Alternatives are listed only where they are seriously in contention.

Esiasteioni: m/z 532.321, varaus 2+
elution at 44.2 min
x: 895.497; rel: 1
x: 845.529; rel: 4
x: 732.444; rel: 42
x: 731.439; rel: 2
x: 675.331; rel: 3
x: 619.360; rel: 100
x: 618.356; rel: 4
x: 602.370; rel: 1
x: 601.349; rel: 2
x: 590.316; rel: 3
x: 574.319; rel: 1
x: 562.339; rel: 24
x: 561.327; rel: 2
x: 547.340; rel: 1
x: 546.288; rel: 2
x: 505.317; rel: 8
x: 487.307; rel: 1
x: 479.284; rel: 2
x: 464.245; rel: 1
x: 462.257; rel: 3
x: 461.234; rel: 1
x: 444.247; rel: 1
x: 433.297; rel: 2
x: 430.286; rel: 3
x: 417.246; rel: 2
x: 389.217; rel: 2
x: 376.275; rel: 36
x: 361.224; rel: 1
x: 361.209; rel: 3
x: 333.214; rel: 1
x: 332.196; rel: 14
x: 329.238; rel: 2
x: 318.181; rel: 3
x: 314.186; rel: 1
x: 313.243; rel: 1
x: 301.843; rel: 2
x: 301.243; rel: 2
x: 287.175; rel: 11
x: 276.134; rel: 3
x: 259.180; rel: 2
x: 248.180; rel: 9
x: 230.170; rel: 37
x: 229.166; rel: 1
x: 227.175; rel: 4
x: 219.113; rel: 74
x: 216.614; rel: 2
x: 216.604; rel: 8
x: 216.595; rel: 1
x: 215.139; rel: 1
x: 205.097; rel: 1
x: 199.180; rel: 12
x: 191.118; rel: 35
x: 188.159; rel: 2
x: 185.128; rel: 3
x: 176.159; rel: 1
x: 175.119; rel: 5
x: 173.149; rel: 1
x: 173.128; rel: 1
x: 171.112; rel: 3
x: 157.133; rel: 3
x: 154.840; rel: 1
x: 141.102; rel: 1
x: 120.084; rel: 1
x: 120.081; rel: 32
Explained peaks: 376.28 y1 | 505.32 y2 | 562.34 y3 | 619.36 y4 | 732.44 y5 | 845.53 y6 | 219.11 b2 | 332.20 b3 | 487.31 y2-18 | 601.35 y4-18 | 314.19 b3-18 | 191.12 a2 | 157.13 int. AI-28 | 171.11 int. LG | 185.13 int. AI | 199.18 int. IL-28 | 227.18 int. IL | 120.08 immonium F | 230.17 whole tag
Hits:
1. FAILGGEK(tmt) (confidence 99%)
Mods: a TMT 6/10/11-plex tag on K8
Molecular formula: C47[13C]4H83N10[15N]O13
Explained intensity: 80%
Bond coverage: 6 of 7
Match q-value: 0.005
Measured neutral mass: 1062.627 Da
Order not shown by the fragments: F1-A2

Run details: Organism of origin: Haliotis discus hannai. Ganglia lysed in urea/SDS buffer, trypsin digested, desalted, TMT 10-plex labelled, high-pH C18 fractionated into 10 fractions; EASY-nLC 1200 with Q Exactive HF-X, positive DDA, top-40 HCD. Conditions of this sample: run type: fraction series; material: cerebral ganglion; time of day: 00:00 (group D) and 12:00 (group L) mixed in TMT set. Proteins were digested with trypsin. Peptides were fragmented with HCD.